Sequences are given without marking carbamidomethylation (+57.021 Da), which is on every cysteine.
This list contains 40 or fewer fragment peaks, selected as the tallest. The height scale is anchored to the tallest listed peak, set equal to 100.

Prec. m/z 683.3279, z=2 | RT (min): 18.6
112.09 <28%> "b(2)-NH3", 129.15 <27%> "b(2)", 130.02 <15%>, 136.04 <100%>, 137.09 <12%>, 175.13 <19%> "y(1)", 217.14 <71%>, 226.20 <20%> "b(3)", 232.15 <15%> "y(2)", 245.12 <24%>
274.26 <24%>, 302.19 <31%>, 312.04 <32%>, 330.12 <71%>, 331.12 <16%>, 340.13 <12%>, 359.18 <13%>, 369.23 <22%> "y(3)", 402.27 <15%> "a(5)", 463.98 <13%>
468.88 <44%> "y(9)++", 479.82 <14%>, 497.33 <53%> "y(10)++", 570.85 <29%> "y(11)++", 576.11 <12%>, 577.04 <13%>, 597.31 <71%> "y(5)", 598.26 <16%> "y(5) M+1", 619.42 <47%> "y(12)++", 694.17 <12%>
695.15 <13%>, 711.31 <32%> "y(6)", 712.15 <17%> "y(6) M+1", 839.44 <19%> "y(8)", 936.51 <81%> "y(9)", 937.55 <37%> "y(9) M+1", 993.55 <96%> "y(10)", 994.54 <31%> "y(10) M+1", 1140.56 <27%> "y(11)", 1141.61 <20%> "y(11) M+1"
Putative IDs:
  GAPFGPGANPMHGR, confident
Modifications: none; Formula: C59H88N20O16S; Bond coverage: 10 of 13; Source protein: Formate acetyltransferase 1 (pflB, P09373); Precursor neutral mass: 1364.641 Da; Cleavage: one end was not made by the enzyme; Residues whose order the peaks leave open: G1-A2, G7-A8, P10-M11

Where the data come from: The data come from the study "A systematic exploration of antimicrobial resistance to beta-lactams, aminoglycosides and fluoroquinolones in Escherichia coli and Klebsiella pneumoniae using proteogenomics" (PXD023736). Organism of origin: Escherichia coli. Overnight Mueller-Hinton II broth cultures pelleted; lysis in deoxycholate buffer with heat and sonication, reduction, alkylation, acetone precipitation, trypsin digestion; nano-LC C18 90-min gradient, Orbitrap Fusion Lumos DDA, HCD with ion trap MS/MS. Conditions of this sample: material: cell pellet; medium: Mueller-Hinton II broth; time: overnight culture. Digested with trypsin. The peptide ions were fragmented by HCD; the mass spectrometer was Orbitrap Fusion Lumos. Fragment tolerance: 0.5 m/z.